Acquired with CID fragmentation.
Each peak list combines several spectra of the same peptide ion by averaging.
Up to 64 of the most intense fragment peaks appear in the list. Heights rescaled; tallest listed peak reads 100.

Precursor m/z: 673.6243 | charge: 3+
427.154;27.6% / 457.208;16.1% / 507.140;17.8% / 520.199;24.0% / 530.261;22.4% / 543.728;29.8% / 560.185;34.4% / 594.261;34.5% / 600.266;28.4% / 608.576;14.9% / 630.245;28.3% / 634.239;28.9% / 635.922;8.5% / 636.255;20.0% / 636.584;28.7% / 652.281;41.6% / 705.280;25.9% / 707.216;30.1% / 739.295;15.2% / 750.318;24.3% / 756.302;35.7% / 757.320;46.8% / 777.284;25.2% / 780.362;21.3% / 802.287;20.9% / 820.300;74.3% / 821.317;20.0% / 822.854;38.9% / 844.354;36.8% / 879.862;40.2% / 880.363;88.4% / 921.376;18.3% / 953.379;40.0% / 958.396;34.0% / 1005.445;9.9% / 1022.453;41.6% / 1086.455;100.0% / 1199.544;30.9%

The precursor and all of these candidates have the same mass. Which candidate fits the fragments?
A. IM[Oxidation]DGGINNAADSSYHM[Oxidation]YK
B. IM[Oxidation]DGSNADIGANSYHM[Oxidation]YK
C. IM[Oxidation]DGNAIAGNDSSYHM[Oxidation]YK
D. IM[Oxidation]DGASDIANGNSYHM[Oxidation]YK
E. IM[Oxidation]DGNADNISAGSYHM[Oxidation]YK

IM[Oxidation]DGSNADIGANSYHM[Oxidation]YK, listed as B. How many b and y ions match? 6 for A, 16 for B, 6 for C, 7 for D and 6 for E.

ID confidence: 0.99
Ion assignments: 1086.455 (y9); 820.300 (b8); 757.320 (y5); 652.281 (prec-64^3); 1022.453 (y9-64); 879.862 (y16^2); 953.379 (y17^2); 844.354 (y6); 756.302 (b8-64); 594.261 (y4); 958.396 (y7); 1199.544 (y10); 543.728 (y9^2); 634.239 (b6); 600.266 (y10^2); 705.280 (b7); 750.318 (y13^2); 520.199 (b5); 530.261 (y4-64); 780.362 (y6-64); 802.287 (b8-18); 821.317 (b8 iso1); 921.376 (y17-64^2); 457.208 (y3); 635.922 (y17^3)